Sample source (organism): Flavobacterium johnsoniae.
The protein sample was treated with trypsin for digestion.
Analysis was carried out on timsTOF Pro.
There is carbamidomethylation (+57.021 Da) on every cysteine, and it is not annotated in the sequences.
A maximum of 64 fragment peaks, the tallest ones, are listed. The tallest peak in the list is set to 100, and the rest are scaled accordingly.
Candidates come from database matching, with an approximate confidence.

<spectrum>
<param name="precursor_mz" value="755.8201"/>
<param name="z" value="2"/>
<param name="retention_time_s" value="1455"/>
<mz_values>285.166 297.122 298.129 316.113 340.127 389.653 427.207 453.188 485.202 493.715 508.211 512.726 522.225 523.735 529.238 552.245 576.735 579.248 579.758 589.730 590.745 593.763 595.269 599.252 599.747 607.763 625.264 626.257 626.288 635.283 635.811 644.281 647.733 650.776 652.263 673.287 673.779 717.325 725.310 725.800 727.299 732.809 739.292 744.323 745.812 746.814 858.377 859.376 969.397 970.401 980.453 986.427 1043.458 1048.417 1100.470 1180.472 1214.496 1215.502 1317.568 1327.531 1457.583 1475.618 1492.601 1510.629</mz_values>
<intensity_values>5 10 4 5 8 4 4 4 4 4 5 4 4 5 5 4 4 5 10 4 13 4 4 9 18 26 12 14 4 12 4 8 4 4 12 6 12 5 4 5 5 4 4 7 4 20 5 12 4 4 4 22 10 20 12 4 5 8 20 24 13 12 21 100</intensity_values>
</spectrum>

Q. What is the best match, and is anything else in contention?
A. QREDNTNQGGGGMF
Conf.: confident
Could also be: none in contention

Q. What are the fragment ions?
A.
285.166 → b2
297.122 → y2
485.202 → b8-NH3++
493.715 → b8++
522.225 → b9++
529.238 → b4
579.248 → b11++
599.252 → b12-NH3++
607.763 → b12++
625.264 → b5-H2O
626.257 → b5-NH3
673.287 → b13++
727.299 → b6-NH3
744.323 → b6
746.814 → prec-H2O++
858.377 → b7
969.397 → b8-NH3
970.401 → b8-NH3 13C
986.427 → b8
1043.458 → b9
1100.470 → b10
1214.496 → b12
1327.531 → b13-H2O
1510.629 → prec

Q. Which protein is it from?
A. Outer membrane receptor for ferrienterochelin and colicins (SAMN05444388_103236, A0A1M5KW87), residues 792 to 805.

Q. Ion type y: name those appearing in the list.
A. y2.

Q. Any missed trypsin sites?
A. Yes; the enzyme missed 1, after R2.